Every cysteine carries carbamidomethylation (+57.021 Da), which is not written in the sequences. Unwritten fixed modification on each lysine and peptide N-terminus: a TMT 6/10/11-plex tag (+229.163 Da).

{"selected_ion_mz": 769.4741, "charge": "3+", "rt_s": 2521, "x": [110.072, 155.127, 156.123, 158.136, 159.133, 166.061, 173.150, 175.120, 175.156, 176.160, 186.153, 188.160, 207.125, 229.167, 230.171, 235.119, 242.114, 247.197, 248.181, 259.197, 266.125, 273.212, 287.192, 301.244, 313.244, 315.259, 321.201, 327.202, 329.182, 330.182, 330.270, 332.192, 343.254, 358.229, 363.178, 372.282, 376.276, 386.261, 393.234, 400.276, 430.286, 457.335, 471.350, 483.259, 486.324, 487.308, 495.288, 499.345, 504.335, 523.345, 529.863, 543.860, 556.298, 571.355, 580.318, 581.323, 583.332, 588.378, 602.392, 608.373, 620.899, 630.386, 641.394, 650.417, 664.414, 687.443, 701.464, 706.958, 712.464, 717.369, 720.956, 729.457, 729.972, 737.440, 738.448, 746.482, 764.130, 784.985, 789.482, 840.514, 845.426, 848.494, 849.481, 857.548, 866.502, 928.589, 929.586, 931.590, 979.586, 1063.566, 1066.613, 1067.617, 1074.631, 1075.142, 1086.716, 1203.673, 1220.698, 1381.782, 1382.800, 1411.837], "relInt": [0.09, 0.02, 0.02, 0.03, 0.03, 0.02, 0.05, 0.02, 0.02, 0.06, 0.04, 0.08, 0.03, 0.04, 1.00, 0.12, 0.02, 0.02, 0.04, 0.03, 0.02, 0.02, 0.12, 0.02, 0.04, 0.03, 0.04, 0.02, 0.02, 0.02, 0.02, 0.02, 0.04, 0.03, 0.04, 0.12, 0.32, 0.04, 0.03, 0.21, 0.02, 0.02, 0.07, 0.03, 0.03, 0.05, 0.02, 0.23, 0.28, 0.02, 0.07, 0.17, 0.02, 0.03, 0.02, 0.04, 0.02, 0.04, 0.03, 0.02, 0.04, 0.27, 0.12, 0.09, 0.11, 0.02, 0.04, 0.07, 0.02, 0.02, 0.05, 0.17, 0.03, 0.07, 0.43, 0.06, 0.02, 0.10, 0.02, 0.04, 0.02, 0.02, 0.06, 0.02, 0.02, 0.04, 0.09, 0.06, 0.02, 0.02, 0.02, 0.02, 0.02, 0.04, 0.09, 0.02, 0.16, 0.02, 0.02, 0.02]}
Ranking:
1. GLVMVKPGSIQPHQK (confidence 0.99)
Chemical formula: C96[13C]12H183N24[15N]3O25S | Monoisotopic mass: 2305.3913 Da | Precursor mass error: +4.0 ppm | Explained intensity: 72% | Cleavages seen: 13 of 14 | From protein: Elongation factor Tu, mitochondrial (Tufm, Q8BFR5) | Measured neutral mass: 2305.400 Da | Order not shown by the fragments: P7-G8
Peak annotations: cleaved tag at 230.171 | y4+ at 738.448 | y1+ at 376.276 | y2+ at 504.335 | b4+ at 630.386 | b3+ at 499.345 | b2+ at 400.276 | b5+ at 729.457 | b6++ at 543.860 | y9+ at 1220.698 | a2+ at 372.282 | b1+ at 287.192 | y3+ at 641.394 | internal PH at 235.119 | b9++ at 664.414 | b11++ at 784.985 | b6+ at 1086.716 | immonium H at 110.072 | a3+ at 471.350 | y5-NH3+ at 849.481 | y2-NH3+ at 487.308 | b10++ at 720.956 | internal QPH at 363.178 | y3++ at 321.201 | internal MVK at 588.378 | a5+ at 701.464 | b8++ at 620.899 | a1+ at 259.197 | y2-H2O+ at 486.324 | internal PGSIQ at 483.259 | internal PH-CO at 207.125 | a4+ at 602.392 | y5+ at 866.502 | y9-NH3+ at 1203.673 | y7+ M+1 at 1067.617 | internal SIQ at 329.182 | internal HQ at 266.125 | internal VMVK at 687.443 | y7+ at 1066.613 | y6+ at 979.586 | internal PGS at 242.114 | y10++ at 789.482 | internal VK at 457.335

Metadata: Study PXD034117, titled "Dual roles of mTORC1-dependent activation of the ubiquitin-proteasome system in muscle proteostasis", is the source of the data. organism=Mus musculus. Sample conditions: material: skeletal muscle. The proteins underwent trypsin digestion. The instrument in this experiment was Q Exactive HF.